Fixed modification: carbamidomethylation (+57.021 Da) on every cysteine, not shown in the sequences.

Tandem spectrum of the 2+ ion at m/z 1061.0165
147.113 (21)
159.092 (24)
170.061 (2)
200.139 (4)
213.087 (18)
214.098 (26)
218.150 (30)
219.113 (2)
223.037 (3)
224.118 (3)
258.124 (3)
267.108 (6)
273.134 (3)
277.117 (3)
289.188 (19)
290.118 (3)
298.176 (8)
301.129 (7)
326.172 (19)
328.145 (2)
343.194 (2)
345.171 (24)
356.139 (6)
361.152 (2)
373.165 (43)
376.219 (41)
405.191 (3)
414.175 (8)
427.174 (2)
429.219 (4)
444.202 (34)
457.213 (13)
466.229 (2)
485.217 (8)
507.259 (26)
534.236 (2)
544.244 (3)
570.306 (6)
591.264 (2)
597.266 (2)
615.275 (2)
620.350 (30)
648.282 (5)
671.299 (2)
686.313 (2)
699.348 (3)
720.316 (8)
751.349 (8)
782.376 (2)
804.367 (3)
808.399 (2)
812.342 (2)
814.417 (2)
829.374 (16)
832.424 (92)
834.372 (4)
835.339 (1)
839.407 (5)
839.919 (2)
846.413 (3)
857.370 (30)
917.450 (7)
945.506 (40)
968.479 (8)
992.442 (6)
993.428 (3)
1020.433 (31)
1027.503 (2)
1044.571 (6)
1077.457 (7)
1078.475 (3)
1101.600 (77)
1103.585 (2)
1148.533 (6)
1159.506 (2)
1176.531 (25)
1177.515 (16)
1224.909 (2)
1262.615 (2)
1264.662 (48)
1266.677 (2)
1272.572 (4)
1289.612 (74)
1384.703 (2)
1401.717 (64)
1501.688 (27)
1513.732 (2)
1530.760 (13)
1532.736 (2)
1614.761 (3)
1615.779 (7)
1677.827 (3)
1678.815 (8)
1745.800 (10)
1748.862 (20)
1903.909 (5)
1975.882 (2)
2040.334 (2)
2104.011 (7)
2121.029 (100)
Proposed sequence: WWAFEHYGVLPDIMSAAK
Est. probability: 99%
Not ruled out: none
Precursor mass error: -0.2 ppm; Cleavages seen: 15 of 17; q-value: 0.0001; Source protein: Acetylornithine aminotransferase (argD2, A0A060HFM6); Protein positions: 255-272; Precursor neutral mass: 2120.018 Da
Labelled peaks: 147.11 is y1, 218.15 is y2, 289.19 is y3, 376.22 is y4, 507.26 is y5, 620.35 is y6, 832.42 is y8, 945.51 is y9, 1044.57 is y10, 1101.60 is y11, 1264.66 is y12, 1401.72 is y13, 1530.76 is y14, 1677.83 is y15, 839.41 is y15^2+, 1748.86 is y16, 373.17 is b2, 444.20 is b3, 591.26 is b4, 720.32 is b5, 857.37 is b6, 1020.43 is b7, 1077.46 is b8, 1176.53 is b9, 1289.61 is b10, 1501.69 is b12, 751.35 is b12^2+, 1614.76 is b13, 1745.80 is b14, 200.14 is y2-H2O, 814.42 is y8-H2O, 1384.70 is y13-NH3, 1513.73 is y14-NH3, 345.17 is a2, 829.37 is a6, 992.44 is a7, 1148.53 is a9, 2121.03 is parent, 213.09 is int. PD, 219.11 is int. AF, 258.12 is int. WA, 267.11 is int. EH, 273.13 is int. HY-CO, 277.12 is int. FE, 290.12 is int. MSA, 301.13 is int. HY, 326.17 is int. LPD, 361.15 is int. MSAA, 405.19 is int. WAF, 414.18 is int. FEH, 457.21 is int. PDIM, 485.22 is int. AFEH, 534.24 is int. WAFE, 544.24 is int. PDIMS, 159.09 is immonium W

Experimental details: The analysed material came from Nitrososphaera viennensis EN76. Sample conditions: strain: EN76; material: cells; treatment: copper limitation (TETA chelator); time: 13 days; extract: TRIzol protein extract. The enzyme used for digestion was trypsin. MS instrument: Q Exactive Plus. The peak lists were processed by MaxQuant, which moves fragments of known charge to their 1+ m/z.